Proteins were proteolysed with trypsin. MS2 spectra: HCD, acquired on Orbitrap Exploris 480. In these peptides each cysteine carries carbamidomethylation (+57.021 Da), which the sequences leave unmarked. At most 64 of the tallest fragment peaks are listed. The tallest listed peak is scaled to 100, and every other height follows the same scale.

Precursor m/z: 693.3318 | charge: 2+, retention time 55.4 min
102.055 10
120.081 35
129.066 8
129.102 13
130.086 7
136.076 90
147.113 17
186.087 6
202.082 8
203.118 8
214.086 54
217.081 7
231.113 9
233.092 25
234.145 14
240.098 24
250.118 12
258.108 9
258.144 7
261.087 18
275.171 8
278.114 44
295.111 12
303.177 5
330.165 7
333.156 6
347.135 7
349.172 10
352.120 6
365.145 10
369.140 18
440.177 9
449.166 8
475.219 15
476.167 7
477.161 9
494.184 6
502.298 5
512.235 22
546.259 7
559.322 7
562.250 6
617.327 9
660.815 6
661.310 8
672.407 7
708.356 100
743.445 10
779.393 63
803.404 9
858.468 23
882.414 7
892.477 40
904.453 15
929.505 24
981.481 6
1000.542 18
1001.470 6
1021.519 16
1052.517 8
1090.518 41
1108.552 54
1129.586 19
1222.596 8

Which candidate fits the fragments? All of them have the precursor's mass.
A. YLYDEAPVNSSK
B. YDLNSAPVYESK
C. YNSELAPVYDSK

The answer is C, YNSELAPVYDSK.

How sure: confident
Peak identities:
102.055  immonium E
129.102  y1-H2O+
130.086  y1-NH3+
136.076  immonium Y
147.113  y1+
202.082  NS internal
217.081  SE internal
234.145  y2+
250.118  a2+
261.087  b2-NH3+
278.114  b2+
330.165  SEL internal
347.135  b3-H2O+
349.172  y3+
365.145  b3+
475.219  PVYD internal
477.161  b4-NH3+
494.184  b4+
512.235  y4+
562.250  PVYDS internal
708.356  y6+
779.393  y7+
892.477  y8+
1021.519  y9+
1108.552  y10+
1222.596  y11+
Looks chimeric with: EQEAADALNNAIK (2+, m/z 693.85): b2+ 258.108, y5+ 559.322, y6+ 672.407, y7+ 743.445, y8+ 858.468, y9+ 929.505, y10+ 1000.542, y11+ 1129.586